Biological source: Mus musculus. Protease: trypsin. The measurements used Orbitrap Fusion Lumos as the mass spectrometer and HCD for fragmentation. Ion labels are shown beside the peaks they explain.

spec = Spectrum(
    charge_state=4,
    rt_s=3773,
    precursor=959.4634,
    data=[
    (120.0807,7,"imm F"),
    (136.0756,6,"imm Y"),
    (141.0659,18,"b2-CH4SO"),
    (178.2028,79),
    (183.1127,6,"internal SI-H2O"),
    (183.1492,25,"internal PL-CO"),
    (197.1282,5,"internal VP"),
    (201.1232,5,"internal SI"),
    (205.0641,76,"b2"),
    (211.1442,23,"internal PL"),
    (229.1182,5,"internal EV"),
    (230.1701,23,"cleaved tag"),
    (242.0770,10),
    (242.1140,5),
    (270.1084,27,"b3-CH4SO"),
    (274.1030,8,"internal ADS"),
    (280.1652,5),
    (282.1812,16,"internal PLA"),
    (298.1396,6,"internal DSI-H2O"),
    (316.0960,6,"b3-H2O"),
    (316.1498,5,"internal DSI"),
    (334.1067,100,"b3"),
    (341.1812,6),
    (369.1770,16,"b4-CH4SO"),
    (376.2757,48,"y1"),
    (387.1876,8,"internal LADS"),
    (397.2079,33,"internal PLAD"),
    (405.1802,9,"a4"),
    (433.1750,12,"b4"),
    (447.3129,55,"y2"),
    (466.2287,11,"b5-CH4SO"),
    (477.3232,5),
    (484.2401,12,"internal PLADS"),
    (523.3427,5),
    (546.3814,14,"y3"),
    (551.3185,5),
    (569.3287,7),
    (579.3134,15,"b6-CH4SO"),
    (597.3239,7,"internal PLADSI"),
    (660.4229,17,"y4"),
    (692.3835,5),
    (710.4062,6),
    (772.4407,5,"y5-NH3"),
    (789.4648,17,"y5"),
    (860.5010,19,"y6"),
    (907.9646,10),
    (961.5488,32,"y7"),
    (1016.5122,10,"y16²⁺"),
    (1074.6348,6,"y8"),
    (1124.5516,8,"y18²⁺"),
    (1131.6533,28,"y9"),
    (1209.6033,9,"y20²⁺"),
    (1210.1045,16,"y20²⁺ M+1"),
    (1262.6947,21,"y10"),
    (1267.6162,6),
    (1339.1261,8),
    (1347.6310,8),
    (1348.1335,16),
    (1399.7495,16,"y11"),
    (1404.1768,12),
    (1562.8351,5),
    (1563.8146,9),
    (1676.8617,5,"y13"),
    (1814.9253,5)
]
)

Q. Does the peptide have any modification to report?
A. Yes; oxidation on M1, carbamidomethylation on C12 and a TMT 6/10/11-plex tag on K33.

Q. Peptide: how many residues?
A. The peptide has 33 residues.

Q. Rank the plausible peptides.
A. M(ox)GEVPLADSILC(cam)DGLTDAFHNYHMGITAENVAK(tmt)
Reliability: very high
Lower-ranked matches: n/a

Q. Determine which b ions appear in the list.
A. b2, b3 and b4.